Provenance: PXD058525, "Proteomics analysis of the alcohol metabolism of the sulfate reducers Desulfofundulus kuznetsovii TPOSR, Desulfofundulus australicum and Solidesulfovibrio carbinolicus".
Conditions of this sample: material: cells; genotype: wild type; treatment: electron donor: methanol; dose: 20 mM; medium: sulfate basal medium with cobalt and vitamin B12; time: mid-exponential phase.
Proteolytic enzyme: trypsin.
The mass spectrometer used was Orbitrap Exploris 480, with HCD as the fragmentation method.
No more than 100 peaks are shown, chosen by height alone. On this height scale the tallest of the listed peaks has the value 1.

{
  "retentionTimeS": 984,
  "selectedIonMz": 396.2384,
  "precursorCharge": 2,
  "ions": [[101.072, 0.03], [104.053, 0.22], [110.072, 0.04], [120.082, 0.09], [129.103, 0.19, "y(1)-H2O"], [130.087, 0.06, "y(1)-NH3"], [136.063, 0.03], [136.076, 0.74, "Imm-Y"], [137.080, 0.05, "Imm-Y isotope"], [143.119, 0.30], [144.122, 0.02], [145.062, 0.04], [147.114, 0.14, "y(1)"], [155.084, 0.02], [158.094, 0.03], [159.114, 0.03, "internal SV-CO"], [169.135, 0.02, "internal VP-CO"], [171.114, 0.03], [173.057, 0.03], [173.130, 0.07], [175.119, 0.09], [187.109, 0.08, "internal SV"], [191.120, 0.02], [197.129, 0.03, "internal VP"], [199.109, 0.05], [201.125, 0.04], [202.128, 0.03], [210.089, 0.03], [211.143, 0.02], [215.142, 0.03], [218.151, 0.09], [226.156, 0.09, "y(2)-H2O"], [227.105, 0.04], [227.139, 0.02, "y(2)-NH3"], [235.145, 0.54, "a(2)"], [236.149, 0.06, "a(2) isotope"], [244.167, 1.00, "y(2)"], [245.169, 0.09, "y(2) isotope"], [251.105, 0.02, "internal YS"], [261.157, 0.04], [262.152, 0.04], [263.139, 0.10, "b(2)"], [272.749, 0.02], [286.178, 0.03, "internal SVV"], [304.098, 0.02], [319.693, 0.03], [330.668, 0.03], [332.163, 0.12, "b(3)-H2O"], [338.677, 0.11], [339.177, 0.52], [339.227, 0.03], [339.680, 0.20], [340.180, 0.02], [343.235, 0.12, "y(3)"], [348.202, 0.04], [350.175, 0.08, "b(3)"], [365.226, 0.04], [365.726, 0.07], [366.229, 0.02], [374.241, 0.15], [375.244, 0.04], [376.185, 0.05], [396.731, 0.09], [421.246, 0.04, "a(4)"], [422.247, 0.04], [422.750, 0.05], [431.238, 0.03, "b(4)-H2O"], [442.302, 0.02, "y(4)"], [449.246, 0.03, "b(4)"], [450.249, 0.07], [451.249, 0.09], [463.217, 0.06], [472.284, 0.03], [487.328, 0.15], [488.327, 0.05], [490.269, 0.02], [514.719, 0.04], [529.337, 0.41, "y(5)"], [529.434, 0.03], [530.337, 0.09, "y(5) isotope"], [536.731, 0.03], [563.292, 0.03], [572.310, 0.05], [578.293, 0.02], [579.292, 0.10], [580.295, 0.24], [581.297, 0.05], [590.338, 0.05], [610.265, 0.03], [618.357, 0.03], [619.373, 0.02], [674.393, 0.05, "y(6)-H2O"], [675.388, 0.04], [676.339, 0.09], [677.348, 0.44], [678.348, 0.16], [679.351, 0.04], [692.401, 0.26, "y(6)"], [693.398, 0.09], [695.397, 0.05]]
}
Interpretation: VYSVVPK
Match confidence: 99%
Mods: none
Calculated monoisotopic mass: 790.4589 Da
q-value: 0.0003
Source protein: Alpha-glucan phosphorylase (C3Y92_19675, A0A4P6HPV6)
Residues: 6-12
Observed mass: 790.462 Da
Stretches of unproven order: none
Looks chimeric with: DGMIGVAK, 2+, precursor 395.71. Ions: b(2) 173.057, y(2) 218.151, b(3) 304.098, y(4) 374.241, y(5) 487.328, y(7) 675.388